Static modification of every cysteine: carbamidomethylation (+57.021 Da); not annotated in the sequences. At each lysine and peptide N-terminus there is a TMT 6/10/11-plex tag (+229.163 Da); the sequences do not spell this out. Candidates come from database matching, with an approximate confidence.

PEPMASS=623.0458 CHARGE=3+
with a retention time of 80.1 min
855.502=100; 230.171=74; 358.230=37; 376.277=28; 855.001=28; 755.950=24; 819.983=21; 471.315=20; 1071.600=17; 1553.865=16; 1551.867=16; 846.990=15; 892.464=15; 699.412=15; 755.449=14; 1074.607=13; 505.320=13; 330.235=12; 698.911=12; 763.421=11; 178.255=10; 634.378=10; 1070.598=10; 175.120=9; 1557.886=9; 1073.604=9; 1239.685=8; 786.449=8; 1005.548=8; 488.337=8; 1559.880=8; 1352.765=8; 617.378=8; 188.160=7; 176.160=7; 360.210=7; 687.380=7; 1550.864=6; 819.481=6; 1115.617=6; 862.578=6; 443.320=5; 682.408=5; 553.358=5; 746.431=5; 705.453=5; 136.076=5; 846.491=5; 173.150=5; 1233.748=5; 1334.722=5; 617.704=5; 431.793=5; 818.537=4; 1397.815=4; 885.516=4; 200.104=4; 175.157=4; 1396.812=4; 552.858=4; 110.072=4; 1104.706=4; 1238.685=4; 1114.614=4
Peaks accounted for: y1 +K 376.277, y2 +E 505.320, y3 +K 862.578, y3++ 431.793, y4++ +I 488.337, y5 +E 1104.706, y5++ 552.858, y6 +E 1233.748, y6++ 617.378, y7 +Y 1396.812, y7++ 698.911, y8++ +I 755.449, b1 +Q 358.230, b2 +I 471.315, b3 +Y 634.378, b4 +E 763.421, b5 +E 892.464, b6 +I 1005.548, b8++ +KE 746.431, a1 330.235, a2 443.320, imm Y 136.076, tag ion 230.171, y5++ M+1 553.358, y7++ M+1 699.412, y8++ M+1 755.950, y7 M+1 1397.815
Candidate: QIYEEIKEK (prob. 99%)
Modifications: only the fixed ones
Chemical formula: C77[13C]12H146N15[15N]3O24
Precursor mass error: +4.5 ppm
Share of listed intensity explained: 47%
Cleavages seen: 8 of 8
Protein's organism: Desulfitobacterium hafniense
Neutral mass: 1866.116 Da
Residues the ladder does not order: none

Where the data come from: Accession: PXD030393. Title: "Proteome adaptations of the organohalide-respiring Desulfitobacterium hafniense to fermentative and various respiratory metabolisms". Derived from Desulfitobacterium hafniense DCB-2. Sample details: strain: DCB-2; material: cells; extract: OFF-Gel peptide fraction; fraction: 03. Digestion was done with trypsin. Spectra were acquired by HCD fragmentation; the instrument was Orbitrap Fusion Lumos.